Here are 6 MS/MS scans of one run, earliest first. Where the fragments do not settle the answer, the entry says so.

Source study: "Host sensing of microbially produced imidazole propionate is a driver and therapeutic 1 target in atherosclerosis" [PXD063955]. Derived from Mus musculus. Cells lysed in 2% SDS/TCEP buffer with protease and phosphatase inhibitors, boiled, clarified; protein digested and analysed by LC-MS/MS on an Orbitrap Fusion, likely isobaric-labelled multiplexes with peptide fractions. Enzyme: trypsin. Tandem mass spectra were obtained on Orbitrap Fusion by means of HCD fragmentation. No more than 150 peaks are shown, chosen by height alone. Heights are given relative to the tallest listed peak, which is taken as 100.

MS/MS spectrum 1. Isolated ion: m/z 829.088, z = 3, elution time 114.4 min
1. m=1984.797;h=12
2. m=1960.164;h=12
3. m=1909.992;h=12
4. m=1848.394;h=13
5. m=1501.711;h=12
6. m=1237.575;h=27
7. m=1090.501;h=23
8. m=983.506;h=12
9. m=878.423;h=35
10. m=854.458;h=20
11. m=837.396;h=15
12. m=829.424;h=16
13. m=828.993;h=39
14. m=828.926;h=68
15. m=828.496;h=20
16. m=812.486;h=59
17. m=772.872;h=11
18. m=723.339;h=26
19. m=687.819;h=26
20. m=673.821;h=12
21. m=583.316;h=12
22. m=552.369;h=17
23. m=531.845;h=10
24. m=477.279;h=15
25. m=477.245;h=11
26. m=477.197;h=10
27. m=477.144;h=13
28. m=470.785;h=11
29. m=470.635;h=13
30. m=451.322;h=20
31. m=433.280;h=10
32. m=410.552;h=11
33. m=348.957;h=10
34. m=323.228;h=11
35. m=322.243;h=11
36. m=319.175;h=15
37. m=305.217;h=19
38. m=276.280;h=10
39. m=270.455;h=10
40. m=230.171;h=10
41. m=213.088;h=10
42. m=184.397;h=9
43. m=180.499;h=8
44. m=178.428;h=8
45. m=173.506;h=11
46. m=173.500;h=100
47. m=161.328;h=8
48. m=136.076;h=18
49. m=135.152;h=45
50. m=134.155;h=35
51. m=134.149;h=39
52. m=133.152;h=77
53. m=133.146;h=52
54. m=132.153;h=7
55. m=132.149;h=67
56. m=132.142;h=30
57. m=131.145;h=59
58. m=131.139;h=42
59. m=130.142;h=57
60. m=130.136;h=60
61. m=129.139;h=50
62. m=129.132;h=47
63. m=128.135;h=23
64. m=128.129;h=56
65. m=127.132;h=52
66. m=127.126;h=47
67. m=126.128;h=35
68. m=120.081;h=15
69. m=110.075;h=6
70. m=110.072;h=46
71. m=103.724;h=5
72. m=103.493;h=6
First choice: [TMTpro]-SQN[Deamidated]GGEPDFHAVEPYTK[TMTpro], probability 0.90; alternatively [TMTpro]-SQ[Deamidated]NGGEPDFHAVEPYTK[TMTpro], probability 0.10
The doubt is over which residue is modified.
Mods: a TMTpro tag on the N-terminus, deamidation on N3 and a TMTpro tag on K17 | Formula: C98[13C]14H167N23[15N]4O36 | Bond coverage: 9 of 16 | Residues whose order the peaks leave open: S1-E6, P7-D8, P14-Y15
Annotated peaks for the first candidate:
ion	m/z
reporter	133.152
reporter	132.149
reporter	130.136
reporter	131.145
y(4)	812.486
reporter	130.142
reporter	128.129
reporter	133.146
reporter	127.132
reporter	129.139
reporter	127.126
reporter	129.132
Imm-H	110.072
reporter	135.152
reporter	131.139
reporter	134.149
b(6)	878.423
reporter	134.155
reporter	126.128
reporter	132.142
b(9)	1237.575
b(11)²⁺	723.339
b(10)²⁺	687.819
reporter	128.135
b(8)	1090.501
y(1)	451.322
cleaved tag	305.217
Imm-Y	136.076
y(2)	552.369
b(13)²⁺	837.396
Imm-F	120.081
b(12)²⁺	772.872
internal PD	213.088
reporter	132.153

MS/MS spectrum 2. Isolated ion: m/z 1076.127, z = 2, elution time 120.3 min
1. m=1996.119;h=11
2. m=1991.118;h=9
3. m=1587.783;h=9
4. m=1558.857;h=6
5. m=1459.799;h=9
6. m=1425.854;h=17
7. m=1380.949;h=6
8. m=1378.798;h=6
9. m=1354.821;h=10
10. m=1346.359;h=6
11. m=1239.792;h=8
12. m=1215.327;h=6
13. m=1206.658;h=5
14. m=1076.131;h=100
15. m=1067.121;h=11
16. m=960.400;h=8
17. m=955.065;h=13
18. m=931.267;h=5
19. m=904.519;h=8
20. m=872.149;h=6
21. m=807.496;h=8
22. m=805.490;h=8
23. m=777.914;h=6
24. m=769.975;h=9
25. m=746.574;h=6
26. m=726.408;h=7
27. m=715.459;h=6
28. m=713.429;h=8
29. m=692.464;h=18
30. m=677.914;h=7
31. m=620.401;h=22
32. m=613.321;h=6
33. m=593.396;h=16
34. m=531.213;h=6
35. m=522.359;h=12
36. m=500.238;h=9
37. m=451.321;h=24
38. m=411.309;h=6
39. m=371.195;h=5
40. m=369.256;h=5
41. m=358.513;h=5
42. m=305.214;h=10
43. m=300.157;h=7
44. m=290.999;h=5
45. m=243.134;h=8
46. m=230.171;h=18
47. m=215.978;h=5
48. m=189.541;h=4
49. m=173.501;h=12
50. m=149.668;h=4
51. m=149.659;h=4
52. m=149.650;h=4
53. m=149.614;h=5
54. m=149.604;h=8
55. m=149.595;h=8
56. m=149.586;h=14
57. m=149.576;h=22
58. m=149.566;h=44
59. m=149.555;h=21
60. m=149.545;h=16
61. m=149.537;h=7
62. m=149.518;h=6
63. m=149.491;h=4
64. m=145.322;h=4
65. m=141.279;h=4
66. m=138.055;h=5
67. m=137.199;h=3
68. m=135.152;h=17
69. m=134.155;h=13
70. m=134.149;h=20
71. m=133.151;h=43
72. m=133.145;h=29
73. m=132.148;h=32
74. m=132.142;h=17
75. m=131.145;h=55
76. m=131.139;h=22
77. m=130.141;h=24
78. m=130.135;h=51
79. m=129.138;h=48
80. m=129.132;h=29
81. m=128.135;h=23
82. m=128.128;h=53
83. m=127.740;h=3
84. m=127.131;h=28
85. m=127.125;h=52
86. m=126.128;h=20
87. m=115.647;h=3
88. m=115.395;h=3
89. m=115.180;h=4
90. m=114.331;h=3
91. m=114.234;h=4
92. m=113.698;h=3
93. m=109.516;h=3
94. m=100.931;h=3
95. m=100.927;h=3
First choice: LEGELALADK[TMTpro]DVAAK[TMTpro], probability 0.99
Mods: a TMTpro tag on K10 and a TMTpro tag on K15 | Formula: C83[13C]14H165N19[15N]4O30 | Bond coverage: 12 of 14 | Residues whose order the peaks leave open: L1-E2, E4-L5
Annotated peaks:
ion	m/z
precursor²⁺	1076.131
reporter	131.145
reporter	128.128
reporter	127.125
reporter	130.135
reporter	129.138
reporter	133.151
reporter	132.148
reporter	133.145
reporter	129.132
reporter	127.131
reporter	130.141
y(1)	451.321
reporter	128.135
reporter	131.139
reporter	134.149
reporter	126.128
y(4)	692.464
reporter	132.142
reporter	135.152
y(8)	1425.854
y(3)	593.396
reporter	134.155
y(13)²⁺	955.065
y(2)	522.359
precursor-H2O²⁺	1067.121
cleaved tag	305.214
y(7)	1354.821
y(9)²⁺	769.975
b(11)	1459.799
y(8)²⁺	713.429
y(10)²⁺	805.490
y(5)	807.496
y(6)	1239.792
b(2)	243.134
b(3)	300.157
b(7)	726.408
y(7)²⁺	677.914
b(12)	1558.857
b(6)	613.321
internal GELA	371.195

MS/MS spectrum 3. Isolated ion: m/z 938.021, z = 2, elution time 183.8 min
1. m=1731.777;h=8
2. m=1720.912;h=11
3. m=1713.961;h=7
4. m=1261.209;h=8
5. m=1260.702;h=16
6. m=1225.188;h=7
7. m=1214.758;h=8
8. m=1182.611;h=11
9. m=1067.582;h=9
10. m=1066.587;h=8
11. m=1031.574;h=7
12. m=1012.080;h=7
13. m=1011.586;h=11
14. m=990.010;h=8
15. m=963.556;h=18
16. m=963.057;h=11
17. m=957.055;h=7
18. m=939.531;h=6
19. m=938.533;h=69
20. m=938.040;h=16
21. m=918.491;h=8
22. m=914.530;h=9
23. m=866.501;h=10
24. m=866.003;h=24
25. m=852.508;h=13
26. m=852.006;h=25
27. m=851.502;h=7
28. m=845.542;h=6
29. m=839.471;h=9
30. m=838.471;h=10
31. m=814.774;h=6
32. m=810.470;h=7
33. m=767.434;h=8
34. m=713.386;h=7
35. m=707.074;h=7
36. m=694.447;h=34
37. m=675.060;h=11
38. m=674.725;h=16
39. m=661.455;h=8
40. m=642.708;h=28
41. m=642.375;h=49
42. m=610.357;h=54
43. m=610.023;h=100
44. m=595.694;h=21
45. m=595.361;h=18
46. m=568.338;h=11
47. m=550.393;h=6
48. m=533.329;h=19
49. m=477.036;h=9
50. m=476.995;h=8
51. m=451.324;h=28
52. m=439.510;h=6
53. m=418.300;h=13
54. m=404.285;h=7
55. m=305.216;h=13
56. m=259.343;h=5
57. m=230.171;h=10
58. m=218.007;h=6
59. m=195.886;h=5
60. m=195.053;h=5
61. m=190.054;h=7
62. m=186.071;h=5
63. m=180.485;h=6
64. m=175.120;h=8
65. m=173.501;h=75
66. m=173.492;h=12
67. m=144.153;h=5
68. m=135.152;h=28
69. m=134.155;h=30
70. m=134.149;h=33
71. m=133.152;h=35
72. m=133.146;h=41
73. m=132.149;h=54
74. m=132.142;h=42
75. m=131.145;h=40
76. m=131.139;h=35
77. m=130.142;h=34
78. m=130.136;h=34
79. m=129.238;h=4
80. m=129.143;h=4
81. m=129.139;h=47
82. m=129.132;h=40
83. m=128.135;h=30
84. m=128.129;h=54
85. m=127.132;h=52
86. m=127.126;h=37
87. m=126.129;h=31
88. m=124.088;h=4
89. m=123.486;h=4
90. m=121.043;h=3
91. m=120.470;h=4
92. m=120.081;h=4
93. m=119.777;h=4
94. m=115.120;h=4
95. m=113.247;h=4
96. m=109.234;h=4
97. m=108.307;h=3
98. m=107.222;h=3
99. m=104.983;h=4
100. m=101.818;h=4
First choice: [TMTpro]-LDFSAVEN[Deamidated]GSVK[TMTpro], probability 0.80
Annotated peaks:
ion	m/z
reporter	132.149
reporter	128.129
reporter	127.132
reporter	129.139
reporter	132.142
reporter	133.146
reporter	129.132
reporter	131.145
reporter	127.126
reporter	133.152
reporter	131.139
reporter	130.136
y(4)	694.447
reporter	130.142
reporter	134.149
reporter	126.129
reporter	128.135
reporter	134.155
reporter	135.152
y(1)	451.324
b(2)	533.329
cleaved tag	305.216
b(1)	418.300
b(5)	838.471
b(5) isotope	839.471
b(7) isotope	1067.582
b(4)	767.434
b(7)	1066.587
a(5)	810.470
y(2)	550.393
reporter	129.143
Imm-F	120.081

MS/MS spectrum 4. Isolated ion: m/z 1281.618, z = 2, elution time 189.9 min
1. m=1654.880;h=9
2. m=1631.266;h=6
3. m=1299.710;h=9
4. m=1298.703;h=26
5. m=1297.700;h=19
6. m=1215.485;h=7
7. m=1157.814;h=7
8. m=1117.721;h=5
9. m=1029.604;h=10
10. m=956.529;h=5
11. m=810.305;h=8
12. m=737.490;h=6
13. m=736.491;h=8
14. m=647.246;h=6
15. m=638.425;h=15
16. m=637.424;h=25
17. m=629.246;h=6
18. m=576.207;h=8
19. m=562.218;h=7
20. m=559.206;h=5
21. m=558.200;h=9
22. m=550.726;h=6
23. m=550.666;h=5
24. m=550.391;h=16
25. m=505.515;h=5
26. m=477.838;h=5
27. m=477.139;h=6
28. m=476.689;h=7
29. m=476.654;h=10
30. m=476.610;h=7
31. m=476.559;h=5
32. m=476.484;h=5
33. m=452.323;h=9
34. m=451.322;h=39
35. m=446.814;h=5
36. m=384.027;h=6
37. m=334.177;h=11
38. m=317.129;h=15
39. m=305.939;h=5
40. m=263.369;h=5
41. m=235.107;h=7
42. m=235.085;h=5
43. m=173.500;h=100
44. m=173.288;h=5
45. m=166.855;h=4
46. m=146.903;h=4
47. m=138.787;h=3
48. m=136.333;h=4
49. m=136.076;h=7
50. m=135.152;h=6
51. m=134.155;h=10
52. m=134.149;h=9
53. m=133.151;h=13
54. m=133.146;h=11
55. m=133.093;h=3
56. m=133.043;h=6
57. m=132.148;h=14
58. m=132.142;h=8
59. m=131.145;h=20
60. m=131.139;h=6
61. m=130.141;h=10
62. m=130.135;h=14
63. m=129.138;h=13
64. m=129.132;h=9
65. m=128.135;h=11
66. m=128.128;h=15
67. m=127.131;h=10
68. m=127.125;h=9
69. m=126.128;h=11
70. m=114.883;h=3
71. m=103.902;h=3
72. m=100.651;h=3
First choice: DGSC[Carbamidomethyl]GVAYVVQEPGDYEVSVK[TMTpro], probability 0.90
Mods: carbamidomethylation on C4 and a TMTpro tag on K21 | Formula: C105[13C]7H173N25[15N]2O39S | Bond coverage: 9 of 20 | Residues whose order the peaks leave open: D1-G5, V9-E12, P13-E17
Annotated peaks:
ion	m/z
y(1)	451.322
y(9) isotope	1298.703
y(3)	637.424
reporter	131.145
y(9)	1297.700
y(2)	550.391
y(3) isotope	638.425
reporter	128.128
internal C[Carbamidomethyl]GV	317.129
reporter	132.148
reporter	130.135
reporter	129.138
reporter	133.151
reporter	128.135
internal VAY	334.177
reporter	126.128
reporter	133.146
reporter	134.155
reporter	127.131
reporter	130.141
y(1) isotope	452.323
reporter	134.149
reporter	127.125
reporter	129.132
b(6)-H2O	558.200
y(9) 2nd isotope	1299.710
b(6)	576.207
b(8)	810.305
y(4)	736.491
reporter	132.142
Imm-Y	136.076
internal PGDYE	562.218
Imm-C(cam)	133.043
y(4) isotope	737.490
b(5)	477.139
b(7)	647.246
reporter	131.139
reporter	135.152
b(7)-H2O	629.246
b(6)-H2O isotope	559.206

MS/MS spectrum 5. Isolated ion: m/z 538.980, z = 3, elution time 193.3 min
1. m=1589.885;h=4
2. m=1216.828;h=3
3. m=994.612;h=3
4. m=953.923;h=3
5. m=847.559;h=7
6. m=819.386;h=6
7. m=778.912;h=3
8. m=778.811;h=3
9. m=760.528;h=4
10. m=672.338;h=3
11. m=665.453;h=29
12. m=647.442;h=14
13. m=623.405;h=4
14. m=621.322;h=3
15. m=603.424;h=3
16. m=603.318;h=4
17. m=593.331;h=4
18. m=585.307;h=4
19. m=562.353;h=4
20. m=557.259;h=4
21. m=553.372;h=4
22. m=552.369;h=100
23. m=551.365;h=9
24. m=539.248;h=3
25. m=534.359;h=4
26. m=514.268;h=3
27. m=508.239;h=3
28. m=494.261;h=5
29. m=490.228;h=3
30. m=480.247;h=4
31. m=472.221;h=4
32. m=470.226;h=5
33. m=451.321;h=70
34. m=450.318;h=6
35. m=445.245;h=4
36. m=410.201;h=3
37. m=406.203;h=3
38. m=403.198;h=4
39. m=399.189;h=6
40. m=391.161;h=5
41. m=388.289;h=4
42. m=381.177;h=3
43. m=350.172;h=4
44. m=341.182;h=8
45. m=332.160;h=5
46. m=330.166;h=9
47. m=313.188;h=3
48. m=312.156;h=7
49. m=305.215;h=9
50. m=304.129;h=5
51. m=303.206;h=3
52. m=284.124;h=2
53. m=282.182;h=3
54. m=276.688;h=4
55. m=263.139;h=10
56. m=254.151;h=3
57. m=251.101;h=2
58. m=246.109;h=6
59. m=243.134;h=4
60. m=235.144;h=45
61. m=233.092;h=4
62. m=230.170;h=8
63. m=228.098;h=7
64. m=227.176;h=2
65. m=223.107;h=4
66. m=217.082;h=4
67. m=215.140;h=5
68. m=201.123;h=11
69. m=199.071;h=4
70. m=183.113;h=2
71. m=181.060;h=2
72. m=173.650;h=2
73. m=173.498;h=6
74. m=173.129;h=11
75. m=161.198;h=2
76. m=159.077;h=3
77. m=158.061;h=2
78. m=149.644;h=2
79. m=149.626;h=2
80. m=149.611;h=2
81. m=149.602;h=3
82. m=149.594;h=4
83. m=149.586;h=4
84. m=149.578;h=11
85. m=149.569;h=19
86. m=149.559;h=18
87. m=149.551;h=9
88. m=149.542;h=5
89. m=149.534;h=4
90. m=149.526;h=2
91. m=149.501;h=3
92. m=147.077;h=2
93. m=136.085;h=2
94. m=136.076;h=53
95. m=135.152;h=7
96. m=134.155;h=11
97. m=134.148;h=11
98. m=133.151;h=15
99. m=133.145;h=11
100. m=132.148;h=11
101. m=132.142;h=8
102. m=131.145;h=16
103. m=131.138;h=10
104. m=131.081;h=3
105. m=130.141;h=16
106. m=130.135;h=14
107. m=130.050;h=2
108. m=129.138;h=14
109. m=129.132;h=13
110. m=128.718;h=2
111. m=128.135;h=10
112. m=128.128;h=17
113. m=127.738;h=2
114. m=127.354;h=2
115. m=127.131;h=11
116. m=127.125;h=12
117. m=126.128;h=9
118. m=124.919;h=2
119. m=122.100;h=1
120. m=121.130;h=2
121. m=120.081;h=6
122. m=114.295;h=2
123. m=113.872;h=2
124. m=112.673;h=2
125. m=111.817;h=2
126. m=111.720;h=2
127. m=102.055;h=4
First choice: VYSASLESLLTK[TMTpro], probability 0.99
Mods: a TMTpro tag on K12 | Formula: C67[13C]7H124N14[15N]2O23 | Bond coverage: 7 of 11 | Residues whose order the peaks leave open: V1-Y2, A4-S5, E7-L9
Annotated peaks:
ion	m/z
y(2)	552.369
y(1)	451.321
Imm-Y	136.076
a(2)	235.144
y(3)	665.453
reporter	128.128
reporter	130.141
reporter	131.145
reporter	133.151
reporter	130.135
y(3)-H2O	647.442
reporter	129.138
reporter	129.132
reporter	127.125
reporter	133.145
reporter	127.131
reporter	134.155
internal SL-CO	173.129
reporter	134.148
internal SL	201.123
reporter	132.148
b(2)	263.139
reporter	131.138
reporter	128.135
cleaved tag	305.215
reporter	126.128
internal SLE	330.166
reporter	132.142
internal SLE-H2O	312.156
internal SAS-H2O	228.098
reporter	135.152
y(5)-H2O	847.559
internal SAS	246.109
b(8)-H2O	819.386
internal LT	215.140
b(3)-H2O	332.160
y(4)-H2O	760.528
y(2) isotope	553.372
internal YS-H2O	233.092
y(2)²⁺	276.688
internal ES	217.082
a(5)	480.247
internal YS-CO	223.107
Imm-E	102.055
internal ES-H2O	199.071
a(6)	593.331
b(3)	350.172
internal LE	243.134
y(2)-H2O	534.359
b(4)-H2O	403.198
b(6)-H2O	603.318
b(5)	508.239
internal SA	159.077
b(5)-H2O	490.228
b(6)	621.322
y(6)	994.612
internal SA-CO	131.081
internal YS	251.101
internal SL-H2O	183.113
internal LL	227.176

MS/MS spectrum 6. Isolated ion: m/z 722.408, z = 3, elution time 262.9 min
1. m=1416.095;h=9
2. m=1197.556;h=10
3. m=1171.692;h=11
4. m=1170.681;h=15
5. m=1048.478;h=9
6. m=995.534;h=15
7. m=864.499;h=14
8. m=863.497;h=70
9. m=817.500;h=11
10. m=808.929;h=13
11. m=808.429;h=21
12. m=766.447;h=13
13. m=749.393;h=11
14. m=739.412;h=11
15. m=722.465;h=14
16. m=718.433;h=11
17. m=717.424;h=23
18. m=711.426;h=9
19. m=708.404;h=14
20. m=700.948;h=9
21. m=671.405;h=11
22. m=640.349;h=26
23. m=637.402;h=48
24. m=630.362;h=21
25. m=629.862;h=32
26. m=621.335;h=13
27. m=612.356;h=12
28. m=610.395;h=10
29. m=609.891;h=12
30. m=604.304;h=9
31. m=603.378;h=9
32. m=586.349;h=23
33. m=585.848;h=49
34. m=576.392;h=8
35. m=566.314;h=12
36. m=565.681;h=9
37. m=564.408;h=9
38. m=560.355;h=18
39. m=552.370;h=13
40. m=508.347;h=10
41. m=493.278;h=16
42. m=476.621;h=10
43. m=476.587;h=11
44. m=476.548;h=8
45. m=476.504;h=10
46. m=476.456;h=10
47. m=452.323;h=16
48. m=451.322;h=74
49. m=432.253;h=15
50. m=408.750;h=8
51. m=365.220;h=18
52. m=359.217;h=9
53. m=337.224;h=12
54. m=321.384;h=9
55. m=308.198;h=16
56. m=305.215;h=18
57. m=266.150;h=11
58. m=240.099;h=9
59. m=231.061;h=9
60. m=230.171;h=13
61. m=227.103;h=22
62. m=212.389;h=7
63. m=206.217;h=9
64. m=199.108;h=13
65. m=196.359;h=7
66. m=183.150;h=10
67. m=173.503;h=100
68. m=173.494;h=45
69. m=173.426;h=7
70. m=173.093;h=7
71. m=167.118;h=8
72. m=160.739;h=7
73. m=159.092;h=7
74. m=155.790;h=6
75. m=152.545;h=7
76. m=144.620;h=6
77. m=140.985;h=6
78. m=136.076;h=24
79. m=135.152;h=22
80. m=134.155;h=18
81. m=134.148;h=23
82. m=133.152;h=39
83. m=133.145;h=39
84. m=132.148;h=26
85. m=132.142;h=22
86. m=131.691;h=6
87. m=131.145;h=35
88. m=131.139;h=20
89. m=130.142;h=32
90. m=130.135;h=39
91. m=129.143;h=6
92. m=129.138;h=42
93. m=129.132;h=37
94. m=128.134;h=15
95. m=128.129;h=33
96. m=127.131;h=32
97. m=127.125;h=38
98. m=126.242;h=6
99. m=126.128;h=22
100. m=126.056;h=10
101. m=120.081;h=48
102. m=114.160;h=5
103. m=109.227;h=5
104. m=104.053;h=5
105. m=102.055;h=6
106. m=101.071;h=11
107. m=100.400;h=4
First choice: QQPPAVQFVPPLPEWK[TMTpro], probability 0.90
Mods: a TMTpro tag on K16 | Formula: C98[13C]7H158N22[15N]2O25 | Bond coverage: 7 of 15 | Residues whose order the peaks leave open: Q1-V6, F8-V9, P10-L12
Annotated peaks:
ion	m/z
y(1)	451.322
y(4)	863.497
y(7)²⁺	585.848
y(2)	637.402
Imm-F	120.081
reporter	129.138
reporter	133.152
reporter	133.145
reporter	130.135
reporter	127.125
reporter	129.132
reporter	131.145
reporter	128.129
reporter	130.142
reporter	127.131
internal PPAVQF	640.349
reporter	132.148
y(7)²⁺ isotope	586.349
reporter	134.148
reporter	132.142
reporter	126.128
reporter	135.152
reporter	131.139
cleaved tag	305.215
reporter	134.155
internal PPAV	365.220
y(1) isotope	452.323
internal PPAVQ	493.278
internal PPL	308.198
y(4)²⁺	432.253
b(9)	995.534
reporter	128.134
y(7)	1170.681
y(4) isotope	864.499
b(6)	621.335
y(3)	766.447
b(7)	749.393
internal PPA	266.150
y(7) isotope	1171.692
a(1)	101.071
b(2)-NH3	240.099
Imm-W	159.092
reporter	129.143
Imm-E	102.055